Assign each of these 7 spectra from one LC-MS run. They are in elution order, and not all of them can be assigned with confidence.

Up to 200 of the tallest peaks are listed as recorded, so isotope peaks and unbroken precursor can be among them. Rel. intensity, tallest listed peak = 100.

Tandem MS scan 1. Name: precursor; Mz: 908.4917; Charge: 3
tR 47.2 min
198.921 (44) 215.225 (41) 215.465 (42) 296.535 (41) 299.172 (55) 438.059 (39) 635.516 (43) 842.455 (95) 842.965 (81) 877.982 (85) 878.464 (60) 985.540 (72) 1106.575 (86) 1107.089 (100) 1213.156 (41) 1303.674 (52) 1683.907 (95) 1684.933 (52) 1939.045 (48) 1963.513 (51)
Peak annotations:
299.17	b3
842.46	y15^2
877.98	y16^2
1106.58	y20^2
1213.16	y22^2
1303.67	y11
1683.91	y15
Sequence: AVQNVNETIAPAVIKENLDVKDQSK 60%

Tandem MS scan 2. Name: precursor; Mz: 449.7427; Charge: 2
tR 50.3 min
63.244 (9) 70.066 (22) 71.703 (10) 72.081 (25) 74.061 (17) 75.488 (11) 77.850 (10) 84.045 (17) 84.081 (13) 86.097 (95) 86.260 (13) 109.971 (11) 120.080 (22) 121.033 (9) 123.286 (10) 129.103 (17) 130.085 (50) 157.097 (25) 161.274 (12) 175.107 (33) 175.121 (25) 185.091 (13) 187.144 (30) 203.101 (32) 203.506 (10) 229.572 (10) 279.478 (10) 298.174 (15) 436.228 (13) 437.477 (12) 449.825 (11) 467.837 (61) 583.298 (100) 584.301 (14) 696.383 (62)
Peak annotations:
74.06	a1
86.10	immonium L/I
120.08	immonium F
175.11	a2
175.12	y1
185.09	b2-18
203.10	b2
298.17	b3-18
436.23	y3
583.30	y4
584.30	y4 13C
696.38	y5
Sequence: TTIFNFR 98%

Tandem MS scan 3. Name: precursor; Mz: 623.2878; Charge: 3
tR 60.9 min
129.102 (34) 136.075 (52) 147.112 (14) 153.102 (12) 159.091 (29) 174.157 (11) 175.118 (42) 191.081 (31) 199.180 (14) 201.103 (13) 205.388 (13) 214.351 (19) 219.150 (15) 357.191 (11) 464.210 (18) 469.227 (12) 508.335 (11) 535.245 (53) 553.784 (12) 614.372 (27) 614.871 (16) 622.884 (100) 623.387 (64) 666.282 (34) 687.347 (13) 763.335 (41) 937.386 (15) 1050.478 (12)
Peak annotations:
136.08	immonium Y
159.09	immonium W
175.12	y1
464.21	y4
535.25	y5
666.28	y6
763.34	y7
937.39	y9
1050.48	y10
Sequence: YWLSHMLSSPMASSDR 90%

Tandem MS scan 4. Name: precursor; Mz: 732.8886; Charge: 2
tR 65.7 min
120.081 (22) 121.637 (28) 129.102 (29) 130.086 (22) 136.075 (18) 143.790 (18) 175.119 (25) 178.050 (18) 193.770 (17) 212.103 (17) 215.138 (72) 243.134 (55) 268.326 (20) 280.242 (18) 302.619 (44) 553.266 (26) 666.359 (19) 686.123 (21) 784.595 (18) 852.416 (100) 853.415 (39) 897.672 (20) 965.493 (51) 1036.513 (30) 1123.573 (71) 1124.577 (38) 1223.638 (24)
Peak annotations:
136.08	immonium Y
175.12	y1
215.14	a2
243.13	b2
553.27	y5
666.36	y6
852.42	y8
853.42	y8 13C
965.49	y9
1123.57	y11
1124.58	y11 13C
Sequence: EIVSALGEISGAYR 99%

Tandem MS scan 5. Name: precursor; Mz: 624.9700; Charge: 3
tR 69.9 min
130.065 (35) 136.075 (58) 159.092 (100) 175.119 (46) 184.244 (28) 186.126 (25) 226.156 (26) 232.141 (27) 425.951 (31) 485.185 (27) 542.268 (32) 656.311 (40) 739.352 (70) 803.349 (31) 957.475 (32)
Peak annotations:
136.08	immonium Y
159.09	immonium W
175.12	y1
232.14	y2
542.27	y4
656.31	y5
739.35	y6-64
803.35	y6
957.48	b8
Sequence: TDKLSPEWLM[+15.9949]NYFGR 90%

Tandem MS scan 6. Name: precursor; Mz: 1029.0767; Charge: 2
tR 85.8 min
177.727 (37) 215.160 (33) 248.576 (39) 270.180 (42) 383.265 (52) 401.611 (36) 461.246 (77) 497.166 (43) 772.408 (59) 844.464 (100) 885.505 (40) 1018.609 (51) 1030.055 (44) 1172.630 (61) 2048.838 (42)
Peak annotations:
270.18	b3
383.27	b4
461.25	y4
844.46	y8
885.51	b8
1172.63	y11
Sequence: AVVILEM[+15.9949]IQTVVNGISQAR 90%

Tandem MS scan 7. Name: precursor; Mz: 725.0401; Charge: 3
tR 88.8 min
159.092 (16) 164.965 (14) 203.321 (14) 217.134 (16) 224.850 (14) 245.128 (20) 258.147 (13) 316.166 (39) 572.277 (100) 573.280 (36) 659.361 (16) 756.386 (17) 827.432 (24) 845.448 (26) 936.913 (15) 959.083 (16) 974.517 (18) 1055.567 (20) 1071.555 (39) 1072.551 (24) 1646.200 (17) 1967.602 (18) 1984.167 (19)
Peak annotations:
159.09	immonium W
217.13	int PF-28
245.13	int PF
316.17	int PFA
572.28	y5
573.28	y5 13C
827.43	y8
1071.56	y10
1072.55	y10 13C
Sequence: GLGWDLDFVVPFAAIPENGR 90%

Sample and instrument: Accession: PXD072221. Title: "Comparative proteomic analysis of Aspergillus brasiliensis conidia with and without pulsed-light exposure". The sample analysed here came from Aspergillus brasiliensis CBS 101740. Proteins briefly migrated in SDS-PAGE, excised as a single band, cysteines alkylated, trypsin digested; label-free LC-MS/MS on a Q Exactive HF. Conditions of this sample: strain: CBS 101740; material: conidia; treatment: untreated control; dose: 0 J/cm2. Digestion of the proteins employed trypsin. The measurements were made on Q Exactive HF.